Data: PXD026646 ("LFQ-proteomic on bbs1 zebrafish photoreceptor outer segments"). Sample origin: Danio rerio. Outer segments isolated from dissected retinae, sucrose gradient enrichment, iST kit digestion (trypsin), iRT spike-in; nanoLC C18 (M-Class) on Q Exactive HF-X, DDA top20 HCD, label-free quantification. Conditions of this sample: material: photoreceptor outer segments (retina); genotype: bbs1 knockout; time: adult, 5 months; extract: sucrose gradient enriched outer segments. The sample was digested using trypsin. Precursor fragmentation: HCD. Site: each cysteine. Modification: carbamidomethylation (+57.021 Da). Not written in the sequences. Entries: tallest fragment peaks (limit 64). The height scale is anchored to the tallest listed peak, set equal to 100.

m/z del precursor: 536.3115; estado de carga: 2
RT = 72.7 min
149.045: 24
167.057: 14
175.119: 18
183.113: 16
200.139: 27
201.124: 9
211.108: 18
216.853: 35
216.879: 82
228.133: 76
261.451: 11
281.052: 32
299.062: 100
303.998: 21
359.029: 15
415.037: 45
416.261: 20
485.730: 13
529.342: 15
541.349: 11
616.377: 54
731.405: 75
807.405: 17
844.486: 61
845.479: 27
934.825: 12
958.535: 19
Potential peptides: {"INIDSIIQR": 0.50, "LNIDSIIQR": 0.50}
Matched peaks for the first candidate:
- 228.13: b(2)
- 731.41: y(6)
- 844.49: y(7)
- 616.38: y(5)
- 200.14: a(2)
- 416.26: y(3)
- 958.54: y(8)
- 211.11: b(2)-17
- 175.12: y(1)
- 183.11: internal-SI-18
- 529.34: y(4)
- 201.12: internal-SI